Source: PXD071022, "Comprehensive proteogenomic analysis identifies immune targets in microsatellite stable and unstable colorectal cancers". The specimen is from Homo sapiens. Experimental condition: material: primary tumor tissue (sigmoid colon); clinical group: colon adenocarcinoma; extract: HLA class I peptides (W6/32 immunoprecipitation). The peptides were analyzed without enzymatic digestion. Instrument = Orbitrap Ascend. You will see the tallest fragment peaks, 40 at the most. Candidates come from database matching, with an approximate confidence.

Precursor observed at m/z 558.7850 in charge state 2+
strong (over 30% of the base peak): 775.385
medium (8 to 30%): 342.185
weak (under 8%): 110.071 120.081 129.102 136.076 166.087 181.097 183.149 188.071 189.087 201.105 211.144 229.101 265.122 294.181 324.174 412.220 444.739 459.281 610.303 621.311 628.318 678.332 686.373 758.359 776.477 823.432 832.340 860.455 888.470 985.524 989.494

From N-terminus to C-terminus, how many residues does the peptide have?
Peptide length = 10 residues.

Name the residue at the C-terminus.
F, that is, phenylalanine.

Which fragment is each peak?
120.081: Imm-F, 166.087: y(1), 183.149: int PI-28, 201.105: a(2), 211.144: int PI, 229.101: b(2), 324.174: b(3)-18, 342.185: b(3), 444.739: y(8)^2, 610.303: int PGGNQR, 621.311: y(5), 678.332: y(6), 758.359: y(7)-17, 775.385: y(7), 888.470: y(8), 985.524: y(9)

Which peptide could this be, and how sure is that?
#1 MPIPGGNQRF (secure, 99%)

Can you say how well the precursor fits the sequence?
By calculation the m/z is 558.7846, which means an error of +0.8 ppm.

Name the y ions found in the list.
y1, y5, y6, y7, y8 and y9.

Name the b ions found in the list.
b2 and b3.